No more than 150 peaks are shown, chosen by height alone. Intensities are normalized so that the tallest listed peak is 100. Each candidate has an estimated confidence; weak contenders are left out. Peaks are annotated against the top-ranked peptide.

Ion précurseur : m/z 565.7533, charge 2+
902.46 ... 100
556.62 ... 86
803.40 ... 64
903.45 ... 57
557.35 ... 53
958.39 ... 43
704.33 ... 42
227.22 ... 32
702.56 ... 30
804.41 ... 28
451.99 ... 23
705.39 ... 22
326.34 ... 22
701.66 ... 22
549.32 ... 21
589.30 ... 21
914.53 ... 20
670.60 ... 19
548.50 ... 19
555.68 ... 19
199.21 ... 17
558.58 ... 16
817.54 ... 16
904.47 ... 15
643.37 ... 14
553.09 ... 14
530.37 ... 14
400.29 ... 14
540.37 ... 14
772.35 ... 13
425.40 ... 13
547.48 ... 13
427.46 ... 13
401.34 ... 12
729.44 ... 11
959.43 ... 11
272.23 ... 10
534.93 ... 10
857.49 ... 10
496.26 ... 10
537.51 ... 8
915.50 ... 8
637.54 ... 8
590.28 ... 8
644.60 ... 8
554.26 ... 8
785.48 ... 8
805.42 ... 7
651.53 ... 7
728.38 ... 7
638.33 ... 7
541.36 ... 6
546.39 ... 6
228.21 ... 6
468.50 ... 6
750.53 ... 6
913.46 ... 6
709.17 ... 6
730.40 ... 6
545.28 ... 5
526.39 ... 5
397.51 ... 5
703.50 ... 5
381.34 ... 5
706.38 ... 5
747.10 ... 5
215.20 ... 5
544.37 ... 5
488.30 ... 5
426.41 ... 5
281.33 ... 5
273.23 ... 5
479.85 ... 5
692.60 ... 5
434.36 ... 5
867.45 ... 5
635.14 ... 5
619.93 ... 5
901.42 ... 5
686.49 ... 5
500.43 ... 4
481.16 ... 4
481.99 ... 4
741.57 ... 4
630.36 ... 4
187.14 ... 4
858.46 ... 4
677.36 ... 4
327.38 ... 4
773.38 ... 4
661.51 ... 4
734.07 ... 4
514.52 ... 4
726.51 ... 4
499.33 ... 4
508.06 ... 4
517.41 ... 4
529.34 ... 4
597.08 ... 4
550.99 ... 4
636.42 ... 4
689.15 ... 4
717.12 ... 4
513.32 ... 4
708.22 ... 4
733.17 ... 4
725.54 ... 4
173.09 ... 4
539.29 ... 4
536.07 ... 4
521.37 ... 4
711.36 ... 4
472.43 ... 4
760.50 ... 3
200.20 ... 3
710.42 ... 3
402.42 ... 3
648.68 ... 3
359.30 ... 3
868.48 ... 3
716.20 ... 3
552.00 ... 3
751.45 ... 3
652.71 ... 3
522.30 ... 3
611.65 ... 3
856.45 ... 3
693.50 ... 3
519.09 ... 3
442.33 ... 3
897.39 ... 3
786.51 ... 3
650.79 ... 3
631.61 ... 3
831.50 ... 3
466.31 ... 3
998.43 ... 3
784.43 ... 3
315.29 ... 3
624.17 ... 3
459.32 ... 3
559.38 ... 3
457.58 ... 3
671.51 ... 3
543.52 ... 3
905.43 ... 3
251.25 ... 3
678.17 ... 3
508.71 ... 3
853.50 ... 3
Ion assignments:
- y3, 381.34
- y4, 496.26
- y5, 643.37
- y6, 772.35
- y7, 901.42
- y8, 958.39
- y9++, 530.37
- b2, 173.09
- b8, 897.39
- precursor-H2O++, 556.62
- y6 iso1, 773.38
- y8 iso1, 959.43
Peptide call: ATGEEFDFSK - 90%
Mods: none | Chemical formula: C50H71N11O19 | Precursor mass error: -0.6 ppm | Matched intensity: 14%

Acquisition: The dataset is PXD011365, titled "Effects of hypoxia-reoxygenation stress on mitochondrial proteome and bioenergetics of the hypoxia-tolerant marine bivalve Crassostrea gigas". Material from Magallana gigas was analysed. Experimental condition: material: gill mitochondria; extract: phosphoprotein-enriched mitochondrial proteins. Enzymatic digestion was performed using trypsin. Fragment masses are of low resolution, good to about 0.5 m/z.